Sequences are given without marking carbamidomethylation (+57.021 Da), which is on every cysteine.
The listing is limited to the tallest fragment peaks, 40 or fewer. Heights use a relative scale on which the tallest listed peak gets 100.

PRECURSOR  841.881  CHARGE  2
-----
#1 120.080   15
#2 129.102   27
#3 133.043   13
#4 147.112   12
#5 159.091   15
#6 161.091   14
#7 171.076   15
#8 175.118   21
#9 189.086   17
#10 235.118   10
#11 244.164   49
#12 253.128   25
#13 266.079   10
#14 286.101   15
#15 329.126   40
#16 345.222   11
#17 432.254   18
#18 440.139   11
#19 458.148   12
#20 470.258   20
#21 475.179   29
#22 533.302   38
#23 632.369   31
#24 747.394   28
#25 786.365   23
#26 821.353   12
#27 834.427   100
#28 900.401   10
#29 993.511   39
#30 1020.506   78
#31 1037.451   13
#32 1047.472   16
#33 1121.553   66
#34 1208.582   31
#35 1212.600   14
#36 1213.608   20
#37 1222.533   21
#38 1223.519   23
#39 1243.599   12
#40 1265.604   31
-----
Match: STDNGSTWSDVTSGLR
Certainty: secure, 99%
Molecular formula: C68H107N21O29
Intensity explained: 57%
Cleavages seen: 12 of 15
Protein: beta-N-acetylhexosaminidase (LOC116300351, A0A6P8IF06)
Protein positions: 823-838
Observed mass: 1681.747 Da
Peak labels: 175.118 y1, 345.222 y3, 432.254 y4, 533.302 y5, 632.369 y6, 747.394 y7, 834.427 y8, 1020.506 y9, 1121.553 y10, 1208.582 y11, 1265.604 y12, 189.086 b2, 475.179 b5, 171.076 b2-H2O, 286.101 b3-H2O, 458.148 b5-NH3, 161.091 a2, 159.091 imm(W)

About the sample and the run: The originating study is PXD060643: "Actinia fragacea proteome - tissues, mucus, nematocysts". organism=Actinia fragacea. Conditions of this sample: extract: SDT buffer protein extract, trypsin digest. The peptides come from proteins digested with trypsin. For these measurements the instrument was Q Exactive HF and fragmentation was done by HCD.